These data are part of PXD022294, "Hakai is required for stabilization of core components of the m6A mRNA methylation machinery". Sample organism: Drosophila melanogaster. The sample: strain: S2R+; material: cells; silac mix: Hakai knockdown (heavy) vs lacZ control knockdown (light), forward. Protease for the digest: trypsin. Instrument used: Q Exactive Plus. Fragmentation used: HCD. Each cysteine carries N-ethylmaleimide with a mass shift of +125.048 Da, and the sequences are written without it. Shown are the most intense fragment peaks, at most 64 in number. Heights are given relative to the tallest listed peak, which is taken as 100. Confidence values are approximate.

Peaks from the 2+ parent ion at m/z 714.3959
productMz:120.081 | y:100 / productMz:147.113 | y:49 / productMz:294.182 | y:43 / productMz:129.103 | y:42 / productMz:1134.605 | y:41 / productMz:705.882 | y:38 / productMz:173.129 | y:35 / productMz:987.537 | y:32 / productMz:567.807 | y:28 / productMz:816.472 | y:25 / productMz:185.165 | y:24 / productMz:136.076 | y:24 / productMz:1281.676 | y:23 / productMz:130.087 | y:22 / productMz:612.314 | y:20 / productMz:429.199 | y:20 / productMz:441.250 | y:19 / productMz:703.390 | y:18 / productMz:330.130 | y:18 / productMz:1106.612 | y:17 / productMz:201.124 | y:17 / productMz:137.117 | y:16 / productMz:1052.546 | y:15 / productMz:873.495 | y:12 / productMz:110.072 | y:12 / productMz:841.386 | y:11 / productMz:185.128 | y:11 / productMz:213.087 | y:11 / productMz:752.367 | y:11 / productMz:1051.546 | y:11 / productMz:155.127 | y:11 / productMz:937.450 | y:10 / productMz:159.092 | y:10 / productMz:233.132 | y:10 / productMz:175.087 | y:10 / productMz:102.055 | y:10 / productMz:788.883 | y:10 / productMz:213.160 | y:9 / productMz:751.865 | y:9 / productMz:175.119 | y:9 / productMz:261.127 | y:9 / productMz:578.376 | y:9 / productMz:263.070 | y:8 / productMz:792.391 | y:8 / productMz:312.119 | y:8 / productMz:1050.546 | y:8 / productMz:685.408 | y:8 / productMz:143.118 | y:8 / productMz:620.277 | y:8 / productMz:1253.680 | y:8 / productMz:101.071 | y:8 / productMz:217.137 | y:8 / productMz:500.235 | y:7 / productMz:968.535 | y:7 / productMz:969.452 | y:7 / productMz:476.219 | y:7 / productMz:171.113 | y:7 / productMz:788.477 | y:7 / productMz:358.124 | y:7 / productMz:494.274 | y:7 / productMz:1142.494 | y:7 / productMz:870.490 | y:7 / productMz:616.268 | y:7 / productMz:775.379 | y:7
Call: RLASQFIGNFFK
Estimated probability: 99%
Formula: C68H102N18O16; Calculated monoisotopic mass: 1426.7721 Da; Mass error: +3.6 ppm; Matched intensity: 56%; Bond coverage: 6 of 11; Protein match: Apoptosis inhibitor 5 homolog (cass, Q9V431); Observed mass: 1426.777 Da
Peak identities: 101.071 -> Imm-Q; 120.081 -> Imm-F; 129.103 -> y1-H2O; 130.087 -> y1-NH3; 143.118 -> internal IG-CO; 147.113 -> y1; 171.113 -> internal IG; 185.128 -> internal LA; 294.182 -> y2; 441.250 -> y3; 494.274 -> b9(2+); 567.807 -> b10(2+); 612.314 -> y5; 703.390 -> b6; 705.882 -> p-NH3(2+); 788.477 -> a7; 816.472 -> b7; 873.495 -> b8; 987.537 -> b9; 1106.612 -> a10; 1134.605 -> b10; 1253.680 -> y11-H2O; 1281.676 -> b11